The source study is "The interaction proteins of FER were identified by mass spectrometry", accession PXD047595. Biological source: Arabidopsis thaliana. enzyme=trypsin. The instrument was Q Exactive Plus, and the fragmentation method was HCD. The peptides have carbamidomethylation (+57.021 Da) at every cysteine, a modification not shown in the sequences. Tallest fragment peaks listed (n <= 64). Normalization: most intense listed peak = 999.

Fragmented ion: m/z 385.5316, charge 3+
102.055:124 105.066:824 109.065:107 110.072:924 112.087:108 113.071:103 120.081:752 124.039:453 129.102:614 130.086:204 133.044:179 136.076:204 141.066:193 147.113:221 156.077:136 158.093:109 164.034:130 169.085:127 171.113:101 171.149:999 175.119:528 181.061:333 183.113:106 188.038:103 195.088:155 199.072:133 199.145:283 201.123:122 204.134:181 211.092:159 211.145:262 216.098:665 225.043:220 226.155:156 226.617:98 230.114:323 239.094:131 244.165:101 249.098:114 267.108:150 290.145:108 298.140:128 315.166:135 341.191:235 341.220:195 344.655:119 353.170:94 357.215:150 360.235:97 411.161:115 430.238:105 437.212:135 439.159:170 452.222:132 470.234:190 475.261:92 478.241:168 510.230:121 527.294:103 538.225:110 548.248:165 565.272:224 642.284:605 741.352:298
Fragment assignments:
y1: 147.113
y2: 204.134
y3: 341.191
y4: 470.234
y6: 642.284
y7: 741.352
b2: 216.098
b3: 315.166
y1-H2O: 129.102
y1-NH3: 130.086
y4-H2O: 452.222
y4-H2O 2+: 226.617
b2-NH3: 199.072
b3-NH3: 298.140
internal GDEH: 439.159
immonium E: 102.055
immonium H: 110.072
Proposed peptide: SQVVVGDEHGK, almost certain
Modifications: none | Error: +0.2 ppm | Intensity explained: 34% | Bond coverage: 8 of 10 | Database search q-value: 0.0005 | Specificity: one end was not made by the enzyme